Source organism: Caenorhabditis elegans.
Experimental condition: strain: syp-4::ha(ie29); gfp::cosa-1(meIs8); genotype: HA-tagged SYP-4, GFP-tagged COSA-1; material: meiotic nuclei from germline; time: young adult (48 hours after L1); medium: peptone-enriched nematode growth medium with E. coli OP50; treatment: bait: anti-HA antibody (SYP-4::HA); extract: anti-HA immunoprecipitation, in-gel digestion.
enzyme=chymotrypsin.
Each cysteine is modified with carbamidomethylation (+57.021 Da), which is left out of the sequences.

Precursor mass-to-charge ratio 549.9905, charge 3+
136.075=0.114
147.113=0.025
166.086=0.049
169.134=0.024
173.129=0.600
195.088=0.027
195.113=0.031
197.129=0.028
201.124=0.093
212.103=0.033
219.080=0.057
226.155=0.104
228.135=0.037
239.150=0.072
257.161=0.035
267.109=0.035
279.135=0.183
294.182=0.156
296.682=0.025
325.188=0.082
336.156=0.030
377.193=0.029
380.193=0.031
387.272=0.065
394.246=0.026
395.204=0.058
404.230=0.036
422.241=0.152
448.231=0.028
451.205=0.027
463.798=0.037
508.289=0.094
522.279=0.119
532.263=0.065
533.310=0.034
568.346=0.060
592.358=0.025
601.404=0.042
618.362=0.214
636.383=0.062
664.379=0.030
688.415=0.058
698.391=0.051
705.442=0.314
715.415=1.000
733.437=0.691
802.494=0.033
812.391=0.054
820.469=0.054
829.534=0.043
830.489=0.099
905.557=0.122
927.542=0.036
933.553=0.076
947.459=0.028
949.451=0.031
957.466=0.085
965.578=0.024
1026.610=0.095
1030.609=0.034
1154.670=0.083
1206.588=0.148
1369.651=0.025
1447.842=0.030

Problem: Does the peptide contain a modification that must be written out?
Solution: Nope.

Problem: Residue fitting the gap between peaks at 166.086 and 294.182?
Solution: They sit 128.096 apart, and that matches lysine (K) (residue mass 128.095).

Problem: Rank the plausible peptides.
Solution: SLPKKEHIPPVQKF
How sure: 99%

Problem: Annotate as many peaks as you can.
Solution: {"y1": 166.086, "y2": 294.182, "y3": 422.241, "y5": 618.362, "y6": 715.415, "y12": 1447.842, "b2": 201.124, "b7": 820.469, "b8": 933.553, "b9": 1030.609, "y3-H2O": 404.230, "y6-NH3": 698.391, "b13-NH3++": 733.437, "a2": 173.129, "a8": 905.557, "internal-PV-CO": 169.134, "internal-PP": 195.113, "internal-PV": 197.129, "internal-PK": 226.155, "internal-VQ": 228.135, "internal-QK": 257.161, "internal-EH": 267.109, "internal-PVQ": 325.188, "internal-KEH-H2O": 377.193, "internal-EHI": 380.193, "internal-KEH": 395.204, "internal-KEHI": 508.289}